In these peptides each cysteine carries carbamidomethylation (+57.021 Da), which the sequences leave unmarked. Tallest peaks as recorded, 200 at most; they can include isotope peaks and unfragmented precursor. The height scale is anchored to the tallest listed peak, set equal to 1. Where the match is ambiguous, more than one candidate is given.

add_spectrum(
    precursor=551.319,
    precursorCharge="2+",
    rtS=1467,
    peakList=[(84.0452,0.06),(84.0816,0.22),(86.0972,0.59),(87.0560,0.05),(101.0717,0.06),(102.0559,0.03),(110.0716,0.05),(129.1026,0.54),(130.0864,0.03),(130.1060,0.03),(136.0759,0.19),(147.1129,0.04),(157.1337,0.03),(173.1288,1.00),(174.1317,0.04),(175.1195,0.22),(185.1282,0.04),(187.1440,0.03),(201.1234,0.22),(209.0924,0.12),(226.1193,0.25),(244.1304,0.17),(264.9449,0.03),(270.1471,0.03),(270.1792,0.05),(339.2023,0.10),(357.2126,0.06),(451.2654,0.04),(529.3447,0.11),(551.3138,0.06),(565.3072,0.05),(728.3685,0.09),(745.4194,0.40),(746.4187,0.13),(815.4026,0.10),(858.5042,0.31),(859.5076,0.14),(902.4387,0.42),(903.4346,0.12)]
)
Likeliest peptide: unknown

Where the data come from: The sample analysed here came from Mus musculus. Sample details: strain: GAN-KP gastric cancer cells; material: extracellular vesicles from conditioned medium. Proteolysis: trypsin. The mass spectrometer used for acquisition was Q Exactive.